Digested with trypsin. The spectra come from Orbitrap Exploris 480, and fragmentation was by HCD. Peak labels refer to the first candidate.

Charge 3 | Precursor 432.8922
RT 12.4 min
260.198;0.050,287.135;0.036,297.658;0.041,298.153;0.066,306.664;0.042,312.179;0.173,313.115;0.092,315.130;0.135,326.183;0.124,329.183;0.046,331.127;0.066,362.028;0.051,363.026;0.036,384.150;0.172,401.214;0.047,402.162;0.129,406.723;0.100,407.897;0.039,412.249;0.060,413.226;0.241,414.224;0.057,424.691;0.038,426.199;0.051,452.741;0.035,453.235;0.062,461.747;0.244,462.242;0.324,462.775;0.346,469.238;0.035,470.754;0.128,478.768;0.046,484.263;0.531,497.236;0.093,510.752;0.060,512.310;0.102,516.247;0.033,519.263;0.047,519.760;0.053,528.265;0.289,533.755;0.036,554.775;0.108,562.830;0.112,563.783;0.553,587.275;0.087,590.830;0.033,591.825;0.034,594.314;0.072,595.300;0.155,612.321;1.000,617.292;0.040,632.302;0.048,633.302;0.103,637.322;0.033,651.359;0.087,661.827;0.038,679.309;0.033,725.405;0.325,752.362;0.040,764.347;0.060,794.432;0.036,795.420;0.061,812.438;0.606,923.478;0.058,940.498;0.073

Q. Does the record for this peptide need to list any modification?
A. No modifications to list.

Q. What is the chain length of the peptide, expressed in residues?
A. Its length is 12 residues.

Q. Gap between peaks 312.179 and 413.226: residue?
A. The spacing comes out at 101.047. That corresponds to threonine (T), residue mass 101.048.

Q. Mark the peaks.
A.
m/z 312.179: y2
m/z 413.226: y3
m/z 484.263: y4
m/z 612.321: y5
m/z 306.664: y5^2
m/z 725.405: y6
m/z 812.438: y7
m/z 406.723: y7^2
m/z 940.498: y8
m/z 470.754: y8^2
m/z 528.265: y9^2
m/z 563.783: y10^2
m/z 594.314: y5-H2O
m/z 595.300: y5-NH3
m/z 297.658: y5-H2O^2
m/z 298.153: y5-NH3^2
m/z 794.432: y7-H2O
m/z 923.478: y8-NH3
m/z 461.747: y8-H2O^2
m/z 462.242: y8-NH3^2
m/z 519.263: y9-H2O^2
m/z 554.775: y10-H2O^2
m/z 313.115: internal DQS-H2O
m/z 315.130: internal ADQ
m/z 329.183: internal QSI
m/z 331.127: internal DQS
m/z 402.162: internal ADQS
m/z 519.760: y9-H2O^2 13C

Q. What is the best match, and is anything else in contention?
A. GLADQSIQATHR, probability 0.99

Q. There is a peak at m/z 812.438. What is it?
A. At m/z 812.438 the ion is y7, which denotes the last 7 residues (SIQATHR), charge 1+.

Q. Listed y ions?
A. y2, y3, y4, y5, y6, y7, y8, y9 and y10.

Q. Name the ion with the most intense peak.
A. The peak at m/z 612.321 comes from y5, that is, the last 5 residues (QATHR), charge 1+.

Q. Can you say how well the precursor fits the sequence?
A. Using the theoretical m/z of 432.8933, one obtains an error of -2.6 ppm.